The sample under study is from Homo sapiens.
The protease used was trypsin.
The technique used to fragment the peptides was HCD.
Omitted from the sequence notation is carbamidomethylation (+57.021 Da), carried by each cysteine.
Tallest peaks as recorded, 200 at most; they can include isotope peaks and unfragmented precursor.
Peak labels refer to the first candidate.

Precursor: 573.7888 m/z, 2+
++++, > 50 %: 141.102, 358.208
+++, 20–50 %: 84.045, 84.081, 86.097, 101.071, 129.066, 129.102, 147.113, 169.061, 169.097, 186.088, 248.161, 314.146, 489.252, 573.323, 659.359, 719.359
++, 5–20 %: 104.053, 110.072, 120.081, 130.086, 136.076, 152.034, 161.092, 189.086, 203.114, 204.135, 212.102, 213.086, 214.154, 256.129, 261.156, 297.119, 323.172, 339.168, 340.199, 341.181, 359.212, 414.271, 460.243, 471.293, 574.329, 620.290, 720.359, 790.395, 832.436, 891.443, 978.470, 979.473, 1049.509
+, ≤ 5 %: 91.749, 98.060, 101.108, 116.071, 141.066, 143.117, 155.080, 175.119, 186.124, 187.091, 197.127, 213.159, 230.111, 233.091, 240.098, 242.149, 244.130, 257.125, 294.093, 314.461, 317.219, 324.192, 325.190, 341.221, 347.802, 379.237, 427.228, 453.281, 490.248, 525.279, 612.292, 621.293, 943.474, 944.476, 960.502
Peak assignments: 358.208 is y(3); 101.071 is Imm-Q; 186.088 is b(2); 86.097 is Imm-L/I; 169.061 is b(2)-17; 129.102 is y(1)-18; 84.045 is Imm-Q-17; 314.146 is b(3); 147.113 is y(1); 489.252 is y(4); 84.081 is Imm-K-17; 719.359 is y(6); 620.290 is y(5); 261.156 is y(2); 359.212 is y(3) isotope; 297.119 is b(3)-17; 104.053 is Imm-M; 832.436 is y(7); 130.086 is y(1)-17; 341.181 is y(3)-17; 340.199 is y(3)-18; 720.359 is y(6) isotope; 341.221 is int(QLV); 621.293 is y(5) isotope; 427.228 is b(4); 960.502 is y(8); 244.130 is y(2)-17; 101.108 is Imm-K; 944.476 is y(8)-17 isotope; 187.091 is b(2) isotope; 943.474 is y(8)-17
ID: GQQLVMMPNK via the M+1 peak
ID confidence: 90%
Mods: none; Molecular formula: C48H84N14O14S2; Explained intensity: 52%; Observed mass: 1145.563 Da (M+1 peak)